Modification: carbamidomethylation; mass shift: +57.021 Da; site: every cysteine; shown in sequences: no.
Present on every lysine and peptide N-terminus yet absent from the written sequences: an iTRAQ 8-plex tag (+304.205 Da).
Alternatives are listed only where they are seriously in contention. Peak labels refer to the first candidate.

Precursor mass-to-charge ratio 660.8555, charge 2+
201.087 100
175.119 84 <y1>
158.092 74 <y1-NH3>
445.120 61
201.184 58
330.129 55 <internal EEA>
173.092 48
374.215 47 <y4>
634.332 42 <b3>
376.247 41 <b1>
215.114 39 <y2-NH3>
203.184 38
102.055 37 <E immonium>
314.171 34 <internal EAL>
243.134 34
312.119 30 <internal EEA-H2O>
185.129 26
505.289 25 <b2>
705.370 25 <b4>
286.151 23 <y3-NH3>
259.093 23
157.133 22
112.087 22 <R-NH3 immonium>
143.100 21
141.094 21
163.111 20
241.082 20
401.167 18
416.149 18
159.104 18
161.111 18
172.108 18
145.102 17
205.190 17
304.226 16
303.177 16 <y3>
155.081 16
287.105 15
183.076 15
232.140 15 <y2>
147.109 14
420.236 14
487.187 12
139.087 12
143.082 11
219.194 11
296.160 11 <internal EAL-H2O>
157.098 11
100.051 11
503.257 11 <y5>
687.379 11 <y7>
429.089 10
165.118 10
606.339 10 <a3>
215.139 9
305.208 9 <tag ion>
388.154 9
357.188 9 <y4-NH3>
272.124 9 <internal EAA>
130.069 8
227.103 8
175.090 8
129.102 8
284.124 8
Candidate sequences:
#1 AEEALEAAGR, very strong, 99%
Modifications: only the fixed ones
Molecular formula: C48[13C]7H93N16[15N]O20
Theoretical neutral mass: 1319.6988 Da
Mass error: -1.8 ppm
Matched intensity: 44%
Cleavages seen: 9 of 9
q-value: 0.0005
From protein: Armadillo repeat-containing protein 5 (Armc5, Q5PQP9)
Neutral mass: 1319.696 Da

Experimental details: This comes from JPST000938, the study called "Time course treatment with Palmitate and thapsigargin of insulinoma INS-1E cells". Origin (species): Rattus rattus. Experimental condition: material: INS-1E insulinoma cells; strain: INS-1E. The peptides result from digestion with trypsin. Spectra from LTQ Orbitrap Velos, fragmentation method HCD.